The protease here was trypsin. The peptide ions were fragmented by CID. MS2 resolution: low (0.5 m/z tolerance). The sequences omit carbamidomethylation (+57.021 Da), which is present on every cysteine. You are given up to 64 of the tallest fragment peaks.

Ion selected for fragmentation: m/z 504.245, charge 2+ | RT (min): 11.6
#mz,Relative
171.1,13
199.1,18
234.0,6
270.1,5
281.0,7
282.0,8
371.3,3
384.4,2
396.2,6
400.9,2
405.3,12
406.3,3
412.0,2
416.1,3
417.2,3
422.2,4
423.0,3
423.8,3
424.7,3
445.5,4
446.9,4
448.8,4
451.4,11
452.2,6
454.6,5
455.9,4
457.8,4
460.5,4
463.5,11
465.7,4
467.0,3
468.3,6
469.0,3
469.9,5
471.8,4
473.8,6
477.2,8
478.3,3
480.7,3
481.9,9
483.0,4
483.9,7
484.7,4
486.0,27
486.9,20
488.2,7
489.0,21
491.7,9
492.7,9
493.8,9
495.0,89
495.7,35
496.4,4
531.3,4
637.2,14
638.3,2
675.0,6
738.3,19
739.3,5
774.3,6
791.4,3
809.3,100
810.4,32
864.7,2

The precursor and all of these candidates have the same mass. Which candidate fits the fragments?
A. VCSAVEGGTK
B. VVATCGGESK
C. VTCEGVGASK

VVATCGGESK, candidate B. Looking at matched b and y ions, we get 2 for A, 12 for B and 3 for C.

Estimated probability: 0.99
Fragment ions: 477.2 y_5+, 637.2 y_6+, 738.3 y_7+, 809.3 y_8+, 405.3 y_8++, 199.1 b_2+, 270.1 b_3+, 371.3 b_4+, 531.3 b_5+, 774.3 b_8+, 791.4 y_8-H2O+, 171.1 a_2+, 495.0 precursor-H2O++, 478.3 y_5+ isotope, 638.3 y_6+ isotope, 739.3 y_7+ isotope, 810.4 y_8+ isotope